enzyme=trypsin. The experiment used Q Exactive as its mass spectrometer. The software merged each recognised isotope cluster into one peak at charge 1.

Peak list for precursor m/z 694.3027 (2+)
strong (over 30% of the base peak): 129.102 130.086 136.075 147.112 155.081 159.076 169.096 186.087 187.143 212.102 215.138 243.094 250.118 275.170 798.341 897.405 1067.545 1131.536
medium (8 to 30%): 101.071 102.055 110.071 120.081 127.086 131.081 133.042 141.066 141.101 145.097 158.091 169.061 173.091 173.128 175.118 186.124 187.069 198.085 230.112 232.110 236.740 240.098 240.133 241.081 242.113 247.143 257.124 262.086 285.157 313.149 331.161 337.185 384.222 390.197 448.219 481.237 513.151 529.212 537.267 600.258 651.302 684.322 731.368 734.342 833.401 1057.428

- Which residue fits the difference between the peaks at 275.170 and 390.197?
  A residue mass of 115.027, that of aspartate (D), matches the observed gap of 115.027.

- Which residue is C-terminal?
  Lysine (K).

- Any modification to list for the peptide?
  Yes. Modification(s): carbamidomethylation on C5 and oxidation on M7.

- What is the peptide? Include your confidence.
  ASATC[+57.0215]VM[+15.9949]NFDGAK 99%

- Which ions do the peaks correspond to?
  147.112: y1; 275.170: y3; 390.197: y4; 537.267: y5; 651.302: y6; 798.341: y7; 897.405: y8; 1057.428: y9; 159.076: b2; 230.112: b3; 331.161: b4; 129.102: y1-H2O; 130.086: y1-NH3; 734.342: y7-CH4SO; 141.066: b2-H2O; 212.102: b3-H2O; 313.149: b4-H2O; 131.081: a2; 120.081: imm. F; 133.042: imm. C(cam)

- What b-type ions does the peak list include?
  b2, b3 and b4.